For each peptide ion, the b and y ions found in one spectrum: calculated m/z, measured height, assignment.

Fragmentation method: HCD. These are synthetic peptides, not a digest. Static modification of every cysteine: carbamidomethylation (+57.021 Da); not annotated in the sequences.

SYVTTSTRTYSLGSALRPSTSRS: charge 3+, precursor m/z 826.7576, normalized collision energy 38
106.050 2 y1
251.103 100 b2
262.151 3 y2
317.661 2 y6++
349.183 3 y3
350.171 15 b3
450.231 3 y4
451.219 5 b4
487.773 3 y9++
537.263 3 y5
634.315 46 y6
659.857 4 y13++
741.389 6 y14++
791.913 11 y15++
896.447 2 b8
922.979 12 b17++
997.495 7 b9
1014.527 4 y19++
1109.061 3 b21++
1118.591 4 y11
1247.590 3 b11

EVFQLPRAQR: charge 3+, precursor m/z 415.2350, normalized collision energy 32
175.119 10 y1
229.118 2 b2
265.662 1 y4++
303.178 1 y2
314.188 23 y5++
370.730 42 y6++
374.215 3 y3
434.759 52 y7++
471.264 2 b8++
508.293 100 y8++
530.316 1 y4
557.828 6 y9++
627.369 2 y5
740.453 1 y6

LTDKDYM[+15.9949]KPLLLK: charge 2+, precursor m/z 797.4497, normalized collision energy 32
147.113 71 y1
215.139 35 b2
260.197 89 y2
330.166 11 b3
373.281 37 y3
442.197 8 b7++
458.261 21 b4
486.365 9 y4
554.771 4 b9++
568.823 5 y9++
573.288 60 b5
583.418 100 y5
611.313 10 b10++
632.870 35 y10++
667.855 17 b11++
690.384 31 y11++
711.513 31 y6
724.397 12 b12++
736.351 26 b6
740.908 36 y12++
858.548 15 y7
883.387 37 b7
1011.482 17 b8
1021.611 23 y8
1136.638 40 y9
1221.618 13 b10
1264.733 6 y10
1334.702 14 b11
1379.760 9 y11
1447.786 4 b12

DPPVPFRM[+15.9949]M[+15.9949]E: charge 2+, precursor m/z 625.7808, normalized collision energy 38
148.060 4 y1
213.087 62 b2
295.096 1 y2
310.140 100 b3
409.208 16 b4
421.680 15 y6++
568.267 5 y9++
598.232 2 y4
745.301 3 y5
842.354 53 y6
941.422 5 y7
956.466 3 b8
1038.475 20 y8

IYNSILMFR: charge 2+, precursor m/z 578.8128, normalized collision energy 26
175.119 4 y1
277.155 28 b2
322.187 5 y2
391.198 7 b3
440.739 1 y7++
453.228 13 y3
478.230 5 b4
522.271 3 y8++
566.312 38 y4
591.314 3 b5
679.396 15 y5
704.398 1 b6
766.428 29 y6
880.471 100 y7
1043.534 26 y8

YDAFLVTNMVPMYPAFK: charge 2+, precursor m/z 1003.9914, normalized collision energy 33
147.113 3 y1
279.098 31 b2
294.181 14 y2
350.135 49 b3
365.218 4 y3
462.271 100 y4
497.203 14 b4
542.272 2 y9++
610.287 11 b5
625.334 20 y5
709.356 4 b6
756.375 3 y6
810.403 2 b7
853.428 100 y7
924.446 2 b8
952.496 17 y8
1055.487 4 b9
1083.537 7 y9
1154.555 1 b10
1197.579 9 y10
1298.627 25 y11
1397.696 12 y12
1510.780 4 y13
1657.848 1 y14

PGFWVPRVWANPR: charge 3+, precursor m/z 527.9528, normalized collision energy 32
155.081 21 b2
175.119 5 y1
272.172 3 y2
302.150 7 b3
386.215 1 y3
457.252 2 y4
488.229 2 b4
498.280 18 y8++
547.815 18 y9++
587.298 1 b5
640.854 39 y10++
643.331 2 y5
714.388 36 y11++
742.399 6 y6
742.899 100 y12++
995.553 1 y8

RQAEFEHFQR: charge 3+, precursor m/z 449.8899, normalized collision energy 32
143.087 1 b2++
175.119 35 y1
178.606 1 b3++
225.627 1 y3++
243.127 4 b4++
285.167 12 b2
294.156 100 y4++
303.178 36 y2
316.661 1 b5++
356.204 25 b3
358.677 5 y5++
381.182 1 b6++
432.212 9 y6++
449.712 28 b7++
485.247 70 b4
496.733 1 y7++
523.246 2 b8++
532.251 2 y8++
587.305 47 y4
596.281 3 y9++
632.315 26 b5
716.347 13 y5
761.358 41 b6
863.416 4 y6
898.417 2 b7
992.458 1 y7
1045.485 1 b8
1063.496 1 y8
1173.544 1 b9
1191.554 1 y9

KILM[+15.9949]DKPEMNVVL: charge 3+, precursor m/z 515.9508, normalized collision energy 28
132.102 62 y1
231.170 12 y2
242.186 16 b2
355.270 6 b3
486.265 5 b8++
502.306 9 b4
551.785 14 b9++
575.322 8 y5
608.807 42 b10++
617.333 6 b5
658.341 100 b11++
707.875 35 b12++
971.523 3 b8

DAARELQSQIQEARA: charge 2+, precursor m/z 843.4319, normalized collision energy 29
187.071 2 b2
246.156 4 y2
258.108 3 b3
317.193 26 y3
414.210 5 b4
446.236 2 y4
543.252 3 b5
574.294 5 y5
656.336 2 b6
687.378 3 y6
714.881 1 y12++
750.400 10 y13++
784.395 6 b7
785.918 100 y14++
798.908 16 b14++
815.437 4 y7
871.427 2 b8
902.469 8 y8
999.485 4 b9
1030.528 5 y9
1112.569 4 b10
1143.612 4 y10
1240.628 3 b11
1272.654 4 y11
1369.671 7 b12